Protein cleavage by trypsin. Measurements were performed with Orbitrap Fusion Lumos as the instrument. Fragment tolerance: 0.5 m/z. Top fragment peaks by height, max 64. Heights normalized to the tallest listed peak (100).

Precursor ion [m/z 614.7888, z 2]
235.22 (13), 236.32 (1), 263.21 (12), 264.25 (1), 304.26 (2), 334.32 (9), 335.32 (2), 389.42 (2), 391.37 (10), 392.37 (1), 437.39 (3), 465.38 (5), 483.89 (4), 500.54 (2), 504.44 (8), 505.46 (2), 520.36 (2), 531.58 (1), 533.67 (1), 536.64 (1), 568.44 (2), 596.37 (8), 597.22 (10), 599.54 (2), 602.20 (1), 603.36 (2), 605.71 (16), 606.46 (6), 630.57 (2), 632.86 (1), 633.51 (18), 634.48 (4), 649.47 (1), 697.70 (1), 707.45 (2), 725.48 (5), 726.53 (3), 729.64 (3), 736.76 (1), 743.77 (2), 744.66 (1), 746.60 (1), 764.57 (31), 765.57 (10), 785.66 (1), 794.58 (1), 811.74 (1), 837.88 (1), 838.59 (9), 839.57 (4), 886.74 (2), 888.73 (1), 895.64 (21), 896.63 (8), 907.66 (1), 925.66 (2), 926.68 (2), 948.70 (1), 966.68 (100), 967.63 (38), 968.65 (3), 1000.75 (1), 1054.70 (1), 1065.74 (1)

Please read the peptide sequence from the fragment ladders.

Precursor (2+) at m/z 614.7888: neutral mass 1227.563 Da.

y series, read from the C-terminus, beginning at water plus a proton (19.018):
y2 304.26: +285.24 = a gap consistent with E + R, or V + W
y3 391.37: +87.11 = S
y4 504.44: +113.07 = L/I
y5 633.51: +129.07 = E
y6 764.57: +131.06 = M
y7 895.64: +131.07 = M
y8 966.68: +71.04 = A
Remainder from the last y ion to MH+: 261.89 = a gap consistent with D + F, or D + M(+15.99), or M + M, or V + Y

Beginning at a proton (1.007), read the b ions from the N-terminus:
b2 263.21: +262.20 = a gap consistent with D + F, or D + M(+15.99), or M + M, or V + Y
b3 334.32: +71.11 = A
b4 465.38: +131.06 = M
b5 596.37: +130.99 = M
b6 725.48: +129.11 = E
b7 838.59: +113.11 = L/I
b8 925.66: +87.07 = S
Last b -> MH+ - H2O (whole peptide): 284.90 = a gap consistent with E + R, or V + W

These steps get as far as {262.20}AMMELS{285.24}, leaving the gaps open. L stands for leucine or isoleucine, which have the same mass.

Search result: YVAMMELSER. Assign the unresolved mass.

The gap of 262.20 is YV, calculated 262.132.
The gap of 285.24 is ER, calculated 285.144.
Whole peptide: calculated 1227.563 Da, measured 1227.563.

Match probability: 0.99
Fragment matches: 235.22 a(2) | 263.21 b(2) | 304.26 y(2) | 334.32 b(3) | 391.37 y(3) | 392.37 y(3) M+1 | 437.39 a(4) | 465.38 b(4) | 483.89 y(8) 2+ | 504.44 y(4) | 505.46 y(4) M+1 | 596.37 b(5) | 605.71 prec-H2O 2+ | 633.51 y(5) | 634.48 y(5) M+1 | 725.48 b(6) | 726.53 b(6) M+1 | 764.57 y(6) | 765.57 y(6) M+1 | 838.59 b(7) | 839.57 b(7) M+1 | 895.64 y(7) | 896.63 y(7) M+1 | 925.66 b(8) | 926.68 b(8) M+1 | 966.68 y(8) | 967.63 y(8) M+1